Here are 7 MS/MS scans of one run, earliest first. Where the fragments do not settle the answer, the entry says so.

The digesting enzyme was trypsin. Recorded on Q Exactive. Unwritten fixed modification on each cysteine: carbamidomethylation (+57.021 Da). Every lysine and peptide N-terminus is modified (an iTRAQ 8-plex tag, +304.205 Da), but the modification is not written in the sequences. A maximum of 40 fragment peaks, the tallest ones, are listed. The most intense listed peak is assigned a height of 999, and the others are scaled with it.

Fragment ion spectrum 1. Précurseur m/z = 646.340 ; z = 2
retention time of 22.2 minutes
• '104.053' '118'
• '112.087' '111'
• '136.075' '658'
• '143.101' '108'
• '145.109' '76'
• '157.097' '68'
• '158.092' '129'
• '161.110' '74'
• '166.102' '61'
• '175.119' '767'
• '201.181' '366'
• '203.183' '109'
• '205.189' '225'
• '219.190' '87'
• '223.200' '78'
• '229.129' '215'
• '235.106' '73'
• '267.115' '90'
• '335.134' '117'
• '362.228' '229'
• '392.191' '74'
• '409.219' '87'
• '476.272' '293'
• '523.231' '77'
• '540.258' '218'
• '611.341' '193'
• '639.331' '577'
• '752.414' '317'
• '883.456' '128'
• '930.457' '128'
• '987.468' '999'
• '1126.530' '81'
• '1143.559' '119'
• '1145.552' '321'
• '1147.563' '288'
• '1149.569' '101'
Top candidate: GNYIMYAR, firm
Fragment annotation: 175.119 [y1], 409.219 [y3], 540.258 [y4], 930.457 [y7], 362.228 [b1], 476.272 [b2], 639.331 [b3], 752.414 [b4], 883.456 [b5], 158.092 [y1-NH3], 229.129 [y2-NH3], 392.191 [y3-NH3], 523.231 [y4-NH3], 611.341 [a3], 235.106 [int(YA)], 104.053 [imm. M], 112.087 [imm. R-NH3], 136.075 [imm. Y]

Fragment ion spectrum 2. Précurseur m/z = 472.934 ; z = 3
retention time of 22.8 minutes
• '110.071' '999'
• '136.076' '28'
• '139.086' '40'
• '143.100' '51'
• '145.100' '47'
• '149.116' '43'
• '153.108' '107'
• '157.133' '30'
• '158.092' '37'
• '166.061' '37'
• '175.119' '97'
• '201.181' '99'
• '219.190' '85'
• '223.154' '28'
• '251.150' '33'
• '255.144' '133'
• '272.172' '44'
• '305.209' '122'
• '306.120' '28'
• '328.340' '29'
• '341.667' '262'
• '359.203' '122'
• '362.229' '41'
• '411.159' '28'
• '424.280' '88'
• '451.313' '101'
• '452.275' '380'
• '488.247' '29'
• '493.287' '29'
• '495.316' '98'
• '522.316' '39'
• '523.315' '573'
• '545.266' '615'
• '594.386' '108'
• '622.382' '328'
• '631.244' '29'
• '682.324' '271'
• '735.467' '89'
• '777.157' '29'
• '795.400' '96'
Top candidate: no confident match

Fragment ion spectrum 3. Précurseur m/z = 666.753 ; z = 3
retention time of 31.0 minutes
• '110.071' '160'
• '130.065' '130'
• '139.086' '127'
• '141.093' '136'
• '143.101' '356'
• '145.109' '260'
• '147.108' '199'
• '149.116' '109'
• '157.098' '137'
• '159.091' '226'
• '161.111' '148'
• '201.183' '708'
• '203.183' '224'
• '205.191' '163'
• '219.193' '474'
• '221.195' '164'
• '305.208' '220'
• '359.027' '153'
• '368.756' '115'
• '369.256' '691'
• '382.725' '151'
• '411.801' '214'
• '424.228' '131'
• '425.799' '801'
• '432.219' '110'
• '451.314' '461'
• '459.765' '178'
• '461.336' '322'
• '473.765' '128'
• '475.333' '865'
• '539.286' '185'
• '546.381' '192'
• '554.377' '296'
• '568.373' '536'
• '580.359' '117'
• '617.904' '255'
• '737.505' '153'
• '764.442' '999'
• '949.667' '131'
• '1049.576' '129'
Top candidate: no confident match

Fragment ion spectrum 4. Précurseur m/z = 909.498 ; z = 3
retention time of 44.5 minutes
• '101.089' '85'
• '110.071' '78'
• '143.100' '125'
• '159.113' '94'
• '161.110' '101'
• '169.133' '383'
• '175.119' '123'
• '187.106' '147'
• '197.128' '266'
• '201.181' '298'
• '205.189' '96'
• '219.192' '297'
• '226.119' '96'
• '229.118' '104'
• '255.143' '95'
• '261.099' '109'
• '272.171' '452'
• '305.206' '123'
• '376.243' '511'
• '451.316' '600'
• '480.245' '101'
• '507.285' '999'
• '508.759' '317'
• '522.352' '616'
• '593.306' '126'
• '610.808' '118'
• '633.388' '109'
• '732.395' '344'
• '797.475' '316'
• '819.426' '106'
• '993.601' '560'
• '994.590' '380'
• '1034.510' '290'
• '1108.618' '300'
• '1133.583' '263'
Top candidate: AMPQSGTGVSVEAVDPVFQAK, good
Fragment annotation: 451.316 [y1], 522.352 [y2], 797.475 [y4], 993.601 [y6], 1108.618 [y7], 376.243 [b1], 507.285 [b2], 732.395 [b4], 819.426 [b5], 1034.510 [b8], 1133.583 [b9], 633.388 [y3-NH3], 159.113 [int(VS-CO)], 169.133 [int(PV-CO)], 187.106 [int(VS)], 197.128 [int(PV)], 226.119 [int(PQ)], 229.118 [int(VE)]

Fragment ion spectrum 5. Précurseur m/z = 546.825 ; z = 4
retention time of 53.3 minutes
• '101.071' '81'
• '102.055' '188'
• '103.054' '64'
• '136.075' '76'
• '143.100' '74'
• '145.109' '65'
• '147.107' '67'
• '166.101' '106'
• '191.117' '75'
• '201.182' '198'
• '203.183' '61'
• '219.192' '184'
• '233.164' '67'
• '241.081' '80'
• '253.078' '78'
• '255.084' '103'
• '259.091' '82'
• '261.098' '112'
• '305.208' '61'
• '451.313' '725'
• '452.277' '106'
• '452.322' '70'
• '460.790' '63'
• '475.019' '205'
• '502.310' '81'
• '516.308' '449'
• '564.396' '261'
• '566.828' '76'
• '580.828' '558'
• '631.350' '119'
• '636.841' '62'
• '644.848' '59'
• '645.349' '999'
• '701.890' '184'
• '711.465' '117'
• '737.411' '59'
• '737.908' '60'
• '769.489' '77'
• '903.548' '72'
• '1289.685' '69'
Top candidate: RIESLNE(+14.02)EIAFLK, tentative; RIE(+14.02)SLNEEIAFLK, speculative; R(+14.02)IESLNEEIAFLK, speculative
Fragment annotation, taking the likeliest candidate: 451.313 [y1], 564.396 [y2], 711.465 [y3], 903.548 [b5], 452.277 [b5(2+)], 580.828 [b7(2+)], 1289.685 [b8], 645.349 [b8(2+)], 701.890 [b9(2+)], 737.411 [b10(2+)], 636.841 [b8-NH3(2+)], 102.055 [imm. E], 305.208 [whole tag], 737.908 [b10(2+) M+1]

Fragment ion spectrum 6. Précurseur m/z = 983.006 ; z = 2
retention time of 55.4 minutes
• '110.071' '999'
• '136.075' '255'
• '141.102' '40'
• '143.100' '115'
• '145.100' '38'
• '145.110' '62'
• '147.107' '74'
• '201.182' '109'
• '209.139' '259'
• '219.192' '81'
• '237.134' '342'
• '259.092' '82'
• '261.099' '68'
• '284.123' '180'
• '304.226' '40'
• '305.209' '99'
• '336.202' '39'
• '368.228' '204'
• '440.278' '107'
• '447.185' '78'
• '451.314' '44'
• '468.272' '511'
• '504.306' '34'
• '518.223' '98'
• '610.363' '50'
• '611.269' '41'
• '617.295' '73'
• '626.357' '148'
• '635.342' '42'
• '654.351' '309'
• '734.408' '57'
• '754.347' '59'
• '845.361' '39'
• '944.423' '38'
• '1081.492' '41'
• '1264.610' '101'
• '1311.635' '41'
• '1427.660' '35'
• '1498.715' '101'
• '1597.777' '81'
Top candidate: YWPTEPGEYAVHVI, fair
Fragment annotation: 368.228 [y3], 1311.635 [y12], 468.272 [b1], 654.351 [b2], 1264.610 [b8], 1427.660 [b9], 1498.715 [b10], 1597.777 [b11], 440.278 [a1], 626.357 [a2], 209.139 [int(VH-CO)], 237.134 [int(VH)], 284.123 [int(EPG)], 336.202 [int(VHV)], 447.185 [int(PGEY)], 518.223 [int(PGEYA)], 110.071 [imm. H], 136.075 [imm. Y], 305.209 [whole tag]

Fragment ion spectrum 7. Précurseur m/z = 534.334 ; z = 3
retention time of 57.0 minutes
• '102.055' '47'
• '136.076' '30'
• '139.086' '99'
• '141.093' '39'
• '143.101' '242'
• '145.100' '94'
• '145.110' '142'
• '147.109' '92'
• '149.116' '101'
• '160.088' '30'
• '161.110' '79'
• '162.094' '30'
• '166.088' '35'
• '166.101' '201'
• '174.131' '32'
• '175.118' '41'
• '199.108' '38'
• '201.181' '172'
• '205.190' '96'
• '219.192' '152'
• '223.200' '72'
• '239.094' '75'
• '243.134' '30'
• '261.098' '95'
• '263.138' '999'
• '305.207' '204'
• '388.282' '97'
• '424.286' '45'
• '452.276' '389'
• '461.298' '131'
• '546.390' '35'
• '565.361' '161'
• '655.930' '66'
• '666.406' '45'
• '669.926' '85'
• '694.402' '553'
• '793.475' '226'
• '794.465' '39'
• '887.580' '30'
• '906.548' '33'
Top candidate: FLEVIKPF, firm
Fragment annotation: 166.088 [y1], 263.138 [y2], 452.276 [b1], 565.361 [b2], 694.402 [b3], 793.475 [b4], 906.548 [b5], 669.926 [b6(2+)], 424.286 [a1], 666.406 [a3], 243.134 [int(LE)], 546.390 [int(IK)], 102.055 [imm. E], 305.207 [whole tag]